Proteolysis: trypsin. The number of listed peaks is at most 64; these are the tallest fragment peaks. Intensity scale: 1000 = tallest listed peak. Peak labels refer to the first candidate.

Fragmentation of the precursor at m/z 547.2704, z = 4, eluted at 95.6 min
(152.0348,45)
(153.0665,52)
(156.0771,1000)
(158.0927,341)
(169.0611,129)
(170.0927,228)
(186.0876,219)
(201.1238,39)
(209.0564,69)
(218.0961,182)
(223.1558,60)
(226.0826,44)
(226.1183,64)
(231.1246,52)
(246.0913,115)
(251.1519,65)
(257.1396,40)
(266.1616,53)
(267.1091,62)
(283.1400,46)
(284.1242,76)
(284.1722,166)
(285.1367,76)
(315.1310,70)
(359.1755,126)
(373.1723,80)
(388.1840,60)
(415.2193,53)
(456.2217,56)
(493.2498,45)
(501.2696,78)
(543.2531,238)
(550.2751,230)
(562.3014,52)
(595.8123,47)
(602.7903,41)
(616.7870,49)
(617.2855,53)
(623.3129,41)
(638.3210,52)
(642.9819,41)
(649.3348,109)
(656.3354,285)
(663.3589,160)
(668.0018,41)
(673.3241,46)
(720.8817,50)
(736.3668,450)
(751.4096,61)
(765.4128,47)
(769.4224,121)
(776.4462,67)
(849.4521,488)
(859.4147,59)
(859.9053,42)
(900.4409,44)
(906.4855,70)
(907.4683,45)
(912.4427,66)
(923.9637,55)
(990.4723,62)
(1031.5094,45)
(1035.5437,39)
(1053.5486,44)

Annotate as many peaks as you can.
156.08 = y1, 158.09 = a2, 169.06 = b2-NH3, 186.09 = b2, 201.12 = int. LS, 223.16 = int. HL-CO, 226.08 = b3-NH3, 251.15 = int. HL, 257.14 = int. HF-CO, 266.16 = y2-H2O, 284.17 = y2, 285.14 = int. HF, 315.13 = int. GQE, 373.17 = int. LSGD, 388.18 = int. SGDK, 456.22 = y4, 543.25 = y5, 595.81 = y10++, 638.32 = y6-H2O, 656.34 = y6, 720.88 = y12++, 751.41 = y7-H2O, 769.42 = y7, 906.49 = y8, 1035.54 = y9-H2O, 1053.55 = y9

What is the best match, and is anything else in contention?
NAGQEVM(ox)HLHFHILSGDKH
Estimated probability: 99%

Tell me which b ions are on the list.
b2.

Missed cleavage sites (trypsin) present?
missed=1; after K18.

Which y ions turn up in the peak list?
y1, y2, y4, y5, y6, y7, y8, y9, y10 and y12.

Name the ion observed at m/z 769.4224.
The peak at m/z 769.4224 belongs to y7, i.e. the last 7 residues (ILSGDKH), charge 1+.